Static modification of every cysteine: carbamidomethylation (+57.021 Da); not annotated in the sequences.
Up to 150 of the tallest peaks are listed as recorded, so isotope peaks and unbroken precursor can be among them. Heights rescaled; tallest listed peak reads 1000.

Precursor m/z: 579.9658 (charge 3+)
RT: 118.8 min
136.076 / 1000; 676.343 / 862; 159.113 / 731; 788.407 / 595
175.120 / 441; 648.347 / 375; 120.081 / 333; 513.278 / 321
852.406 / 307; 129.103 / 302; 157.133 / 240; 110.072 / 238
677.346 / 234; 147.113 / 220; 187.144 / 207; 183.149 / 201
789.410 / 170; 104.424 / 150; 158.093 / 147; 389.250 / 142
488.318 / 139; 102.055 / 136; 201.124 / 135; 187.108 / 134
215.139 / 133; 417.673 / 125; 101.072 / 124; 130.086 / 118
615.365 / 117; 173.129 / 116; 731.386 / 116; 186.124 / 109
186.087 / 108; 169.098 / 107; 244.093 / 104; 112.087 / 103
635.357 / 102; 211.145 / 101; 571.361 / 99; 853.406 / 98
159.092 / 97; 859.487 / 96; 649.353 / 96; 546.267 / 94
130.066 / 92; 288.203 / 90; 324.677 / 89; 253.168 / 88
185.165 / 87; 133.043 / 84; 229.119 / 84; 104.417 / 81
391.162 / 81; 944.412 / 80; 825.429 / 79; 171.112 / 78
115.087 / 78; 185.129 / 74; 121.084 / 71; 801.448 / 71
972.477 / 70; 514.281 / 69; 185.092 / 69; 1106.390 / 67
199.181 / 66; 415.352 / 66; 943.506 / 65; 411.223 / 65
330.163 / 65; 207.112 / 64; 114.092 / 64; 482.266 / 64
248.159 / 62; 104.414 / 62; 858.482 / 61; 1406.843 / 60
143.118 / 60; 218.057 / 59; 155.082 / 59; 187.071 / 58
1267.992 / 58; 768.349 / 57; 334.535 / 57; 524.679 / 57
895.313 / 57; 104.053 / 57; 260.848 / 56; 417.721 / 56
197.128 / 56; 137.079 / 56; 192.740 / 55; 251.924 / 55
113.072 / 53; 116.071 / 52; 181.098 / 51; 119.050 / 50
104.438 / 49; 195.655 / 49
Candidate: IRENYPIGCM(ox)VTLR (very high)
Molecular formula: C74H124N22O22S2
Theoretical neutral mass: 1736.8702 Da
Mass error: +3.1 ppm
Matched intensity: 46%
Source protein: Large ribosomal subunit protein uL5 (rplE, Q7WRB1)
Location: 79-92
Identified fragments: 175.120 [y_1], 288.203 [y_2], 389.250 [y_3], 488.318 [y_4], 635.357 [y_5], 852.406 [y_7], 513.278 [b_4], 676.343 [b_5], 943.506 [b_8], 158.093 [y_1-NH3], 186.124 [y_3-H2O 2+], 571.361 [y_5-CH4SO], 731.386 [y_6-CH4SO], 788.407 [y_7-CH4SO], 253.168 [b_2-NH3], 330.163 [b_5-NH3 2+], 648.347 [a_5], 102.055 [imm E], 104.053 [imm M], 112.087 [imm R-NH3], 133.043 [imm C(cam)], 136.076 [imm Y], 137.079 [imm Y iso1], 514.281 [b_4 iso1], 649.353 [a_5 iso1], 677.346 [b_5 iso1], 789.410 [y_7-CH4SO iso1], 853.406 [y_7 iso1]

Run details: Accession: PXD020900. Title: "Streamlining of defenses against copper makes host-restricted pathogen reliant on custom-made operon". Material from Bordetella bronchiseptica was analysed. Experimental condition: material: cells; medium: Stainer-Scholte medium. The sample was digested using trypsin. Instrument | Q Exactive.